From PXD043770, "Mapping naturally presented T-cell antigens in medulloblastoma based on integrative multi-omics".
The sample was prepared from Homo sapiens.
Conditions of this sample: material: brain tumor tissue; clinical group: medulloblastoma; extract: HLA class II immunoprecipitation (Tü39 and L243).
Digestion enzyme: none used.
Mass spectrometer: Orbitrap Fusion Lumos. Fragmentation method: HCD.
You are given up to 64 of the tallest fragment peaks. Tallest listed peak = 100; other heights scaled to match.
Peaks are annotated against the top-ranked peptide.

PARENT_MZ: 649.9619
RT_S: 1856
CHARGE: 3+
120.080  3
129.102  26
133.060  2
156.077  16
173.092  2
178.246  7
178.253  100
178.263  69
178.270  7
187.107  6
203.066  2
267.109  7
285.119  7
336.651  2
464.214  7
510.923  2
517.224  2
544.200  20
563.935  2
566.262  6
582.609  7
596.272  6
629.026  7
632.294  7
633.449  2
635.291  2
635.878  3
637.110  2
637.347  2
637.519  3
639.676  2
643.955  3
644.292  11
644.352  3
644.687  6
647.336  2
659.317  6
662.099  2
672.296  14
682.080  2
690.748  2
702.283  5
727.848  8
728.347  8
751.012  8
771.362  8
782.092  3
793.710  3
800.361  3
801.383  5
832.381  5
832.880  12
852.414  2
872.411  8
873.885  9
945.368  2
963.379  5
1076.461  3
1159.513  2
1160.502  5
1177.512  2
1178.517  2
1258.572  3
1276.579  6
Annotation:
156.077 y1 +H
285.119 y2 +E
544.200 y5 +SGD
672.296 y6 +K
336.651 y6++
771.362 y7 +V
872.411 y8 +T
659.317 y13++
727.848 y14++ +H
801.383 y15++ +F
582.609 y17+++ +GS
203.066 b2 +SD
702.283 b7
963.379 b10 +SSS
1076.461 b11 +L
1177.512 b12 +T
1276.579 b13 +V
832.381 b17++
267.109 y2-H2O
945.368 b10-H2O
1258.572 b13-H2O
643.955 parent-H2O+++
120.080 imm(F)
728.347 y14++ isotope
1178.517 b12 isotope
Shortlist:
1. SDGSFHASSSLTVKSGDEH (0.99)
Modified residues: none | Molecular formula: C80H122N24O33 | Monoisotopic mass: 1946.8606 Da | Share of listed intensity explained: 31% | Backbone bonds with an ion: 12 of 18 | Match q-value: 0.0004 | From protein: IgG receptor FcRn large subunit p51 (FCGRT, P55899) | Residues: 253-271 | Precursor neutral mass: 1946.864 Da